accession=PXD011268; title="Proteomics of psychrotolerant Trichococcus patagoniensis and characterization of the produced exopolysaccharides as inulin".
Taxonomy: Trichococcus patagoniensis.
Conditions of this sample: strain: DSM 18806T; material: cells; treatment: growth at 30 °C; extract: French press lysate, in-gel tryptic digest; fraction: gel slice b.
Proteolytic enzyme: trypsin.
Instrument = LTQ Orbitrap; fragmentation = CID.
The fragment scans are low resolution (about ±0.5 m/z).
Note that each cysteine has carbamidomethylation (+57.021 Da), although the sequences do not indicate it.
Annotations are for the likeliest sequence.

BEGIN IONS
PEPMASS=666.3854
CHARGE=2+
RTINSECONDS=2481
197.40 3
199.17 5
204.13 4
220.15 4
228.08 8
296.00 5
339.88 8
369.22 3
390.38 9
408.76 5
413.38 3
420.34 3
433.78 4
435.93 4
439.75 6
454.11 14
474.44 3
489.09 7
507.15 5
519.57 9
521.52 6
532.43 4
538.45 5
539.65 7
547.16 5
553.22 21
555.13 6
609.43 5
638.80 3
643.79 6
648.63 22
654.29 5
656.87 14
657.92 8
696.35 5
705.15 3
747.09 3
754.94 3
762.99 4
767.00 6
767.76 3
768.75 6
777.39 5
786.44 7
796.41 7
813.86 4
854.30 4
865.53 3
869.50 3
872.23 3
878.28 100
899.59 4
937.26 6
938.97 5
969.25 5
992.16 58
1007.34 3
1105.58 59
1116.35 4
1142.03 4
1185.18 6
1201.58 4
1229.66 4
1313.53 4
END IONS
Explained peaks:
m/z 878.28: y8+
m/z 439.75: y8++
m/z 992.16: y9+
m/z 1105.58: y10+
m/z 553.22: y10++
m/z 339.88: b3+
m/z 454.11: b4+
Potential peptides:
* LLINPDFTASLK (secure, 99%)
Molecular formula: C62H102N14O18
Calculated monoisotopic mass: 1330.7497 Da
Intensity explained: 47%
Cleavages seen: 3 of 11
Protein's organism: Trichococcus patagoniensis
Measured neutral mass: 1330.756 Da
Order not shown by the fragments: P5-K12